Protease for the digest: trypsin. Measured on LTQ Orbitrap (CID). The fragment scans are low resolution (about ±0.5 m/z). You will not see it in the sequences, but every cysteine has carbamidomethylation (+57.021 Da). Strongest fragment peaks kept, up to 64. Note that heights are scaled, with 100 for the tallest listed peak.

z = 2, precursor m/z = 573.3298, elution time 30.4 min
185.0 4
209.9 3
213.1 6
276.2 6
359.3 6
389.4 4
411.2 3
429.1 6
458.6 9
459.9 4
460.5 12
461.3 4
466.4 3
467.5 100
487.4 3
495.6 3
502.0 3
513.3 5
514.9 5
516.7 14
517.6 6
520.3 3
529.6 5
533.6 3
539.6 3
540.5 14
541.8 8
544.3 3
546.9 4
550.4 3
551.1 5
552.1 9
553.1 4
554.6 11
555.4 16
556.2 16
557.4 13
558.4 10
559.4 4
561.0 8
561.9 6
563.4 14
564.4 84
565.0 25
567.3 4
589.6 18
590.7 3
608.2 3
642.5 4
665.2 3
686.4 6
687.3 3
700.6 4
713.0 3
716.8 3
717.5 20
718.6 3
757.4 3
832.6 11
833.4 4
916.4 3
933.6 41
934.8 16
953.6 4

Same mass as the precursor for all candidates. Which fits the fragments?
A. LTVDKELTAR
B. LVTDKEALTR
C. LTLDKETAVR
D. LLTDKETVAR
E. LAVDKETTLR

B

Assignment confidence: 99%
Annotated peaks: 276.2 (y2), 389.4 (y3), 411.2 (b4-H2O), 458.6 (y8-H2O^2), 460.5 (y4), 467.5 (y8^2), 540.5 (b5-NH3), 564.4 (precursor-H2O^2), 589.6 (y5), 590.7 (y5 isotope), 686.4 (b6), 687.3 (b6 isotope), 700.6 (y6-NH3), 717.5 (y6), 718.6 (y6 isotope), 757.4 (b7), 832.6 (y7), 833.4 (y7 isotope), 933.6 (y8), 934.8 (y8 isotope), 953.6 (b9-H2O)